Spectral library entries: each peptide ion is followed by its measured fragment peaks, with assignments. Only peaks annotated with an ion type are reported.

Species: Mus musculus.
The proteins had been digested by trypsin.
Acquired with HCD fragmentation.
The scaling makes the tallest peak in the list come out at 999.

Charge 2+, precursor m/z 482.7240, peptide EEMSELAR
84.045 221 imm E-H2O
86.097 251 imm L/I
102.055 195 a1
104.053 768 imm M
158.093 42 y1-NH3
175.119 300 y1
191.085 79 internal MS-CO
199.071 93 internal SE-H2O
201.070 72 internal MS-H2O
217.082 85 internal SE
219.080 67 internal MS
229.130 36 y2-NH3
231.098 269 a2
241.082 221 b2-H2O
246.156 227 y2
259.093 240 b2
342.213 34 y3-NH3
359.240 401 y3
372.123 113 b3-H2O
459.155 34 b4-H2O
470.273 33 y4-H2O
488.283 334 y4
557.305 88 y5-H2O
575.316 999 y5
706.355 455 y6
Chance of being right: 0.99

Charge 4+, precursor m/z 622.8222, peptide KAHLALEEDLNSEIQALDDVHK
147.113 115 y1
202.082 127 internal NS
217.082 129 internal SE
228.134 115 internal LN
242.150 150 internal IQ
266.161 124 y2-H2O
284.172 349 y2
317.706 158 b6++
331.125 136 internal NSE
337.198 148 b3
382.227 233 b7++
383.240 167 y3
446.748 156 b8++
450.283 137 b4
454.235 146 y8-H2O++
454.729 208 y8-NH3++
498.267 175 y4
504.261 460 b9++
519.782 117 y9++
521.319 303 b5
560.803 179 b10++
613.297 418 y5
617.825 302 b11++
627.819 139 y11++
634.403 240 b6
652.334 310 b12-H2O++
661.341 290 b12++
684.840 161 y12++
716.856 315 b13-H2O++
717.354 350 b13-NH3++
725.862 523 b13++
726.373 844 y6
763.446 171 b7
797.415 999 y7
907.464 153 y8-H2O
908.448 557 y8-NH3
925.474 549 y8
1007.514 370 b9
1038.558 294 y9
1120.600 161 b10
Chance of being right: 0.99